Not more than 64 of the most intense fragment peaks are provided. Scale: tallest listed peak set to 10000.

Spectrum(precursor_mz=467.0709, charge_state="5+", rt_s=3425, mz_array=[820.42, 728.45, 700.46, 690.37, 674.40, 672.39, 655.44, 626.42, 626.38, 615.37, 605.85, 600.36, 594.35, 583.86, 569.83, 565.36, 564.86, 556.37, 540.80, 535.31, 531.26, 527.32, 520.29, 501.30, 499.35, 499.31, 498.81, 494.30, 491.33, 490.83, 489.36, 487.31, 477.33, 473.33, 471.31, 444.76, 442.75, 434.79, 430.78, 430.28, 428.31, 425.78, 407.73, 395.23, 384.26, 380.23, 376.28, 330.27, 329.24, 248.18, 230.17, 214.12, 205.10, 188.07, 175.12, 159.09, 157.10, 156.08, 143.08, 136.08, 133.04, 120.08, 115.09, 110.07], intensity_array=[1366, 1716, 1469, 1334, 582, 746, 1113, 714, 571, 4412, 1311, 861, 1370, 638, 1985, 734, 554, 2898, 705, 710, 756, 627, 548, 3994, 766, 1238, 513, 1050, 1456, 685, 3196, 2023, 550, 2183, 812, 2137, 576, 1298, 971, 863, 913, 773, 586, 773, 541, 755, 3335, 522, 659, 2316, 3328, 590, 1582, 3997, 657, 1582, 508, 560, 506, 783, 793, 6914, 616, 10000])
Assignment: [+229.1629]-EGDK[+229.1629]LHLFC[+57.0215]FHLK[+229.1629]
Estimated confidence: firm
Could also be: none in contention
Mods: a TMT 6/10/11-plex tag on the N-terminus, a TMT 6/10/11-plex tag on K4, carbamidomethylation on C9 and a TMT 6/10/11-plex tag on K13
Calculated mass: 2330.3178 Da
Explained intensity: 42%
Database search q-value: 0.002
Neutral mass: 2330.318 Da
Explained peaks:
110.07  imm(H)
120.08  imm(F)
501.30  b5++
376.28  y1
230.17  tag ion
489.36  y2
444.76  b4++
569.83  b6++
133.04  imm(C(cam))
531.26  b3
380.23  b6+++
626.42  y3
540.80  y6++
626.38  b7++
520.29  b9+++

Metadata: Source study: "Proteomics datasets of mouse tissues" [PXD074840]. This sample is of Mus musculus origin. Sample details: strain: C57BL/6N; sex: male and female mixed in TMT set. The digesting enzyme was trypsin. Recorded with HCD fragmentation (instrument: Orbitrap Exploris 240).